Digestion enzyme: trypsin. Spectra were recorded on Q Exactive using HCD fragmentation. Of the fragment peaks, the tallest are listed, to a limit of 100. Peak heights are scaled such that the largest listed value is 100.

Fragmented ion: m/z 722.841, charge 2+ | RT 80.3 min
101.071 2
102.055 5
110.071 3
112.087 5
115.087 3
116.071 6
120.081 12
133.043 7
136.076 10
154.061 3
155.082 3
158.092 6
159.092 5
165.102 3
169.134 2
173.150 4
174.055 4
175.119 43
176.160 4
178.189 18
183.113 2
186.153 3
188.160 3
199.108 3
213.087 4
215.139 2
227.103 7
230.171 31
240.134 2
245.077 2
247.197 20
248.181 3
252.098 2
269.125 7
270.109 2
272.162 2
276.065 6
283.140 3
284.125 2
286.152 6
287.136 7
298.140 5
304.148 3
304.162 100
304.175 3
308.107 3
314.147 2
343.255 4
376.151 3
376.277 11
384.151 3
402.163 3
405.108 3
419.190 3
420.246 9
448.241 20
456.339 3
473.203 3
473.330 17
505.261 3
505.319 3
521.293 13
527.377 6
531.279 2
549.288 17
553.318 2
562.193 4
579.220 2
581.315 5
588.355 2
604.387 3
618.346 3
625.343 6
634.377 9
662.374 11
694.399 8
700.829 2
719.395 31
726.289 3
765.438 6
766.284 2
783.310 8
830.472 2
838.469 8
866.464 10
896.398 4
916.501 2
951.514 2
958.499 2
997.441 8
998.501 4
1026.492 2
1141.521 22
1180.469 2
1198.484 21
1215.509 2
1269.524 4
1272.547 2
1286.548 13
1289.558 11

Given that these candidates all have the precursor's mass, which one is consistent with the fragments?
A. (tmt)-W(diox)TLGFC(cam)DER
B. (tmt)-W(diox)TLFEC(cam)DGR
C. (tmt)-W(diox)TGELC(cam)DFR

A ((tmt)-W(diox)TLGFC(cam)DER).

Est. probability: 90%
What each peak is: y2 = 304.162; y1 = 175.119; b4 = 719.395; tag ion = 230.171; b7 = 1141.521; b1 = 448.241; b2 = 549.288; a2 = 521.293; imm. F = 120.081; b3 = 662.374; b5 = 866.464; a1 = 420.246; a3 = 634.377; y6 = 783.310; y8 = 997.441; a5 = 838.469; imm. C(cam) = 133.043; y2-NH3 = 287.136; y1-NH3 = 158.092; C(cam)D internal = 276.065; y2-H2O = 286.152; imm. R-NH3 = 112.087; imm. W = 159.092; imm. E = 102.055; y7 = 896.398; a6 = 998.501; y4-NH3 = 562.193; C(cam)DE internal = 405.108; y3-NH3 = 402.163; FC(cam) internal = 308.107; y5 = 726.289; y3 = 419.190; DE internal = 245.077; y4 = 579.220; y6-NH3 = 766.284; b2-H2O = 531.279; b6 = 1026.492; TL internal = 215.139; TLG internal = 272.162